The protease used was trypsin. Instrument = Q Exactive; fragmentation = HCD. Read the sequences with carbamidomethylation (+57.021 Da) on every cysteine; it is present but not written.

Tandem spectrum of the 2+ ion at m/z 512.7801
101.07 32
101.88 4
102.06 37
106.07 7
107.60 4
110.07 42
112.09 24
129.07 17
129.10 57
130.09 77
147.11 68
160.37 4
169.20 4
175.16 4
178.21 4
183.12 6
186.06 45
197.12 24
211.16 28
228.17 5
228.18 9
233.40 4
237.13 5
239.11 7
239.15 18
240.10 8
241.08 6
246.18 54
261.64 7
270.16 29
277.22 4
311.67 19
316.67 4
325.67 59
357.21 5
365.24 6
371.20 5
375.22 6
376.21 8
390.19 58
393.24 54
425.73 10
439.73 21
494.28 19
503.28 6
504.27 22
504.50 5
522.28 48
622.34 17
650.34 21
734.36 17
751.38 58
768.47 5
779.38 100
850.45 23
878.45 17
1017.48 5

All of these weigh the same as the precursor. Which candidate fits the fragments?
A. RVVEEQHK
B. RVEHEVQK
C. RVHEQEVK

Selected: C, RVHEQEVK.

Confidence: 98%
Matched peaks:
ion	m/z
immonium Q	101.07
immonium E	102.06
immonium H	110.07
immonium R-NH3	112.09
y_1-H2O	129.10
y_1-NH3	130.09
y_1	147.11
y_2-H2O	228.17
a_2	228.18
int(VH)	237.13
b_2-NH3	239.15
y_2	246.18
b_4 2+	261.64
y_5 2+	316.67
b_5 2+	325.67
y_3-H2O	357.21
a_3	365.24
y_3	375.22
b_3-NH3	376.21
b_6 2+	390.19
b_3	393.24
y_7-H2O 2+	425.73
b_7 2+	439.73
a_4	494.28
y_4	503.28
precursor-NH3 2+	504.27
b_4	522.28
a_5	622.34
b_5	650.34
a_6	751.38
b_6	779.38
a_7	850.45
b_7	878.45